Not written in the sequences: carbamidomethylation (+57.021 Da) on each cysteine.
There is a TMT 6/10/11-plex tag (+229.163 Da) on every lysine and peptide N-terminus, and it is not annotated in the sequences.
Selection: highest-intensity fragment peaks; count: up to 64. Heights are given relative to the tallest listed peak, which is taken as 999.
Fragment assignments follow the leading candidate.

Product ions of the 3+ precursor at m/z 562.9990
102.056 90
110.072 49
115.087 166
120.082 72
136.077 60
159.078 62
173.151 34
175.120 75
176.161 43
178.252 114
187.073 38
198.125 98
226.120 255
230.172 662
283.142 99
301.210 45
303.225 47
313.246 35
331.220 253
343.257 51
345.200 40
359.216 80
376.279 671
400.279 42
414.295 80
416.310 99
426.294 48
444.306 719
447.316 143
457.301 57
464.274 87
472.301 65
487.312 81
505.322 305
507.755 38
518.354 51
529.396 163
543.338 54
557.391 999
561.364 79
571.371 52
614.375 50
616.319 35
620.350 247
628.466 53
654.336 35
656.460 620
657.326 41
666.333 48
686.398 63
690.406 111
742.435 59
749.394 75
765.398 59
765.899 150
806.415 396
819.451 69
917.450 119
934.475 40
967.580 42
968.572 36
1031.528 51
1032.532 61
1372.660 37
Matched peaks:
- y1 +K, 376.279
- y2 +E, 505.322
- y3 +D, 620.350
- y4 +E, 749.394
- y5 +G, 806.415
- y6 +Q, 934.475
- y7 +P, 1031.528
- b1 +T, 331.220
- b2 +L, 444.306
- b3 +I, 557.391
- b4 +V, 656.460
- y2-H2O, 487.312
- y6-NH3, 917.450
- y7-NH3²⁺, 507.755
- b2-H2O, 426.294
- a1, 303.225
- a2, 416.310
- a3, 529.396
- a4, 628.466
- internal GE-CO, 159.078
- internal GE, 187.073
- internal PQ-CO, 198.125
- internal PQ, 226.120
- internal PQG, 283.142
- immonium E, 102.056
- tag ion, 230.172
- y7 13C, 1032.532
Proposed peptide: TLIVPQGEDEK
Reliability: 99%
Calculated mass: 1685.9605 Da
Error: +8.7 ppm
Explained intensity: 73%
Backbone bonds with an ion: 10 of 10
Species: Desulfitobacterium hafniense
Measured neutral mass: 1685.975 Da
Order not shown by the fragments: none

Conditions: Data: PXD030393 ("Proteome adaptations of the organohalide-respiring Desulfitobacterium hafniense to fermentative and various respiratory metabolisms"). This one is from Desulfitobacterium hafniense DCB-2. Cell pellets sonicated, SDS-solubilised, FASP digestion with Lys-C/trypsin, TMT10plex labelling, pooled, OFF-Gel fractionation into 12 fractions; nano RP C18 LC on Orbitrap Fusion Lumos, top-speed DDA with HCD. Sample details: strain: DCB-2; material: cells; extract: OFF-Gel peptide fraction; fraction: 01. The sample was digested using trypsin. Fragmentation was carried out by HCD, with Orbitrap Fusion Lumos as the instrument.